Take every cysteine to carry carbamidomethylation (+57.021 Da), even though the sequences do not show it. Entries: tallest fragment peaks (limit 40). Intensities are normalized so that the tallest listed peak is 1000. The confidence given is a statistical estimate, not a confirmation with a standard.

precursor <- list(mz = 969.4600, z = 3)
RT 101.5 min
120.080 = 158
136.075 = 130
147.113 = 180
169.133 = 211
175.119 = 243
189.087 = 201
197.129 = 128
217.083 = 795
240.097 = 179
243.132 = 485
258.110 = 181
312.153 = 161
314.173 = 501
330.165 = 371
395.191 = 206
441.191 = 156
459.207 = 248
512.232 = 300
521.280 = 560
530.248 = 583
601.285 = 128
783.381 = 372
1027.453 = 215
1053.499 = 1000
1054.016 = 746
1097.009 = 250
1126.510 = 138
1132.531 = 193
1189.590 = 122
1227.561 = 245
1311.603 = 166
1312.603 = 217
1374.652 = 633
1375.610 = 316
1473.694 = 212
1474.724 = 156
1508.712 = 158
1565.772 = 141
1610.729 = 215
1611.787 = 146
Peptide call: SELEAIASPPAETHVFTVEDFDAFQR (prob. 0.90)
PTMs: none | Mass error: -6.5 ppm | Explained intensity: 68% | From protein: Collagen type XII alpha 1 chain (Col12a1, A0A0G2KAJ7) | Position in protein: 582-607 | Precursor neutral mass: 2905.358 Da | Stretches of unproven order: S1-E2, P9-T13, E19-D20, F21-D22, A23-Q25
Peaks accounted for:
120.080 = 158 immonium F
136.075 = 130 none
147.113 = 180 none
169.133 = 211 none
175.119 = 243 y(1)
189.087 = 201 a(2)
197.129 = 128 none
217.083 = 795 b(2)
240.097 = 179 none
243.132 = 485 internal EL
258.110 = 181 none
312.153 = 161 b(3)-H2O
314.173 = 501 none
330.165 = 371 b(3)
395.191 = 206 internal PPAE
441.191 = 156 b(4)-H2O
459.207 = 248 b(4)
512.232 = 300 b(5)-H2O
521.280 = 560 y(4)
530.248 = 583 b(5)
601.285 = 128 none
783.381 = 372 y(6)
1027.453 = 215 y(8)
1053.499 = 1000 y(18)²⁺
1054.016 = 746 none
1097.009 = 250 y(19)²⁺
1126.510 = 138 y(9)
1132.531 = 193 y(20)²⁺
1189.590 = 122 none
1227.561 = 245 y(10)
1311.603 = 166 none
1312.603 = 217 none
1374.652 = 633 y(11)
1375.610 = 316 none
1473.694 = 212 y(12)
1474.724 = 156 none
1508.712 = 158 none
1565.772 = 141 none
1610.729 = 215 y(13)
1611.787 = 146 none

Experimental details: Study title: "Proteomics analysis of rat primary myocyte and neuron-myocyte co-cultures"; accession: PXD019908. Source species: Rattus norvegicus. Conditions of this sample: material: neonatal cardiomyocyte and sympathetic neuron co-culture cells; treatment: co-culture with sympathetic stellate neurons. The proteins had been digested by trypsin. Instrument of acquisition: Q Exactive.